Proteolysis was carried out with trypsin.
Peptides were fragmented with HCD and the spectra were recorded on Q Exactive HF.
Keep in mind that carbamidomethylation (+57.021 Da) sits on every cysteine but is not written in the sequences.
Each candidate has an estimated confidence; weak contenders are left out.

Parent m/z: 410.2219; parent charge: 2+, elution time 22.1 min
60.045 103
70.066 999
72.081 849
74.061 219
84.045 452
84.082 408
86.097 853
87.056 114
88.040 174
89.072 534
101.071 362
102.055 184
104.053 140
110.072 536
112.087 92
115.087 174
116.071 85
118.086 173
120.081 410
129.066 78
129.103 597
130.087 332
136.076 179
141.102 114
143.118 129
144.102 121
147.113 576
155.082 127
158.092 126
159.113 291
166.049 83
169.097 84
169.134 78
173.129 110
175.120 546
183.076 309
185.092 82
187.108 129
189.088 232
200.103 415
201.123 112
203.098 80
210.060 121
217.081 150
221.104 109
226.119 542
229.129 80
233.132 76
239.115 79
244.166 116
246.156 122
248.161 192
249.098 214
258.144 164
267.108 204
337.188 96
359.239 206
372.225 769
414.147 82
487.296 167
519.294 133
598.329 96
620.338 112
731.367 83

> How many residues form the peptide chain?
A total of 7 residues.

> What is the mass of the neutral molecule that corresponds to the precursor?
(m/z − 1.00728) × 2 = 818.429 Da.

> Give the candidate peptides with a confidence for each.
AQTFPQK
ID confidence: fairly high, 95%

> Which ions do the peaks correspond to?
immonium P 70.07; y3 372.23; y1-H2O 129.10; y1 147.11; immonium Q-NH3 84.05; b2 200.10; immonium F 120.08; immonium K-NH3 84.08; immonium Q 101.07; y1-NH3 130.09; b2-NH3 183.08; immonium T 74.06; y2-NH3 258.14; y4 519.29; y5 620.34; y6-NH3 731.37